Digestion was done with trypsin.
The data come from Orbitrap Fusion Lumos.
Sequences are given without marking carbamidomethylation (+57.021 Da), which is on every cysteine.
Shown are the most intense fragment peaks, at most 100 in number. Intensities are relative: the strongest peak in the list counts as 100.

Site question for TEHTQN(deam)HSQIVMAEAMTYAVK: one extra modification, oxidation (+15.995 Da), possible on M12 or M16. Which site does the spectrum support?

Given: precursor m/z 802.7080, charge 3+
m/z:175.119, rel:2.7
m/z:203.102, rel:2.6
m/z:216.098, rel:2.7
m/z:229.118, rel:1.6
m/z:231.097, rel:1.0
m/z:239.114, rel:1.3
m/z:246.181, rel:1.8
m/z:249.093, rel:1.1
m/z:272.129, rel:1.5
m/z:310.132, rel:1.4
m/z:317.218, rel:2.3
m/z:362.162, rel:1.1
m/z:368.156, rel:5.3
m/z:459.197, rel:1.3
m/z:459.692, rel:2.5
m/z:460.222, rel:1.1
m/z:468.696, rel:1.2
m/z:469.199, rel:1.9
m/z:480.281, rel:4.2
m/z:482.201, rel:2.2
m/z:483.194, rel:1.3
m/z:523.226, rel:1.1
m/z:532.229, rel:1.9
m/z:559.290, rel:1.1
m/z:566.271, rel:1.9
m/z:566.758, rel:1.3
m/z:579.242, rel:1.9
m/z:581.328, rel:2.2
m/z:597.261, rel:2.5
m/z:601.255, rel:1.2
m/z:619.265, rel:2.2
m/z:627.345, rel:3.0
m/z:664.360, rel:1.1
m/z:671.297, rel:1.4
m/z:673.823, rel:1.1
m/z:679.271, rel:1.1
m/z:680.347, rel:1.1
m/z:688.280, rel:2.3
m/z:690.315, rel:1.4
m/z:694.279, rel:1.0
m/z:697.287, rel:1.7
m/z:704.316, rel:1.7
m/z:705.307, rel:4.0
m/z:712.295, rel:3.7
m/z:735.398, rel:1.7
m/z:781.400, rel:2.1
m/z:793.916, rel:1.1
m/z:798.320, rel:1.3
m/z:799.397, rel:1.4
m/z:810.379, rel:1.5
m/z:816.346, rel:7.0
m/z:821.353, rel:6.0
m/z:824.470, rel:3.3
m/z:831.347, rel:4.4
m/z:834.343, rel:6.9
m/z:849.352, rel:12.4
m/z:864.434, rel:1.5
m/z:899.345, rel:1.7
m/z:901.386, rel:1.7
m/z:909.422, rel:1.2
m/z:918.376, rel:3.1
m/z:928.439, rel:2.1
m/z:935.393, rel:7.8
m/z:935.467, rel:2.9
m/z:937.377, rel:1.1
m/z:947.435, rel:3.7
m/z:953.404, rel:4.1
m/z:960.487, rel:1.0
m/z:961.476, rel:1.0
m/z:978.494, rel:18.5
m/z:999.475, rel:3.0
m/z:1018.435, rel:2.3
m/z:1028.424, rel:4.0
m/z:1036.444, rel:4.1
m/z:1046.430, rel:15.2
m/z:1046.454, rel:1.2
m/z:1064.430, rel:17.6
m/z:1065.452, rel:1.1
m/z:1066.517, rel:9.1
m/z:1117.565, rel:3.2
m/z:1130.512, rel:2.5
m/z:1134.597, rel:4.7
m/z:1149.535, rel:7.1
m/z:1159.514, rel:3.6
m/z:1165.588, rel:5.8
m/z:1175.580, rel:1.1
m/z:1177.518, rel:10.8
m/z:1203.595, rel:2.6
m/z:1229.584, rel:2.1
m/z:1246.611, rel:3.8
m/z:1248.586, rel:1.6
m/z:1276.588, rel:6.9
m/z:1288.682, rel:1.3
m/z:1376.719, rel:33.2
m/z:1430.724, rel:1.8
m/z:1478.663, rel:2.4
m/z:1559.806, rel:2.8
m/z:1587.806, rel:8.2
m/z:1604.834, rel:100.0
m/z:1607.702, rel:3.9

The modification lies on M16, hence TEHTQN(deam)HSQIVMAEAM(ox)TYAVK. The modification must be on M16, not on M12, to fit y9+ at 999.475, b13+ at 1478.663 and b14+ at 1607.702.

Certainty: good
Assigned peaks:
* 203.10 = a2+
* 231.10 = b2+
* 246.18 = y2+
* 317.22 = y3+
* 368.16 = b3+
* 459.69 = b8-H2O++
* 468.70 = b8++
* 469.20 = b4+
* 480.28 = y4+
* 482.20 = int(HTQN(deam))
* 579.24 = b5-H2O+
* 581.33 = y5+
* 597.26 = b5+
* 664.36 = y6-CH4SO+
* 694.28 = b6-H2O+
* 704.32 = b12++
* 712.30 = b6+
* 735.40 = y7-CH4SO+
* 781.40 = y7-H2O+
* 799.40 = y7+
* 821.35 = a7+
* 831.35 = b7-H2O+
* 849.35 = b7+
* 918.38 = b8-H2O+
* 928.44 = y8+
* 999.48 = y9+
* 1036.44 = b18-H2O++
* 1046.43 = b9-H2O+
* 1064.43 = b9+
* 1066.52 = y10-CH4SO+
* 1130.51 = y10+
* 1159.51 = b10-H2O+
* 1165.59 = y11-CH4SO+
* 1177.52 = b10+
* 1229.58 = y11+
* 1248.59 = a11+
* 1276.59 = b11+
* 1478.66 = b13+
* 1607.70 = b14+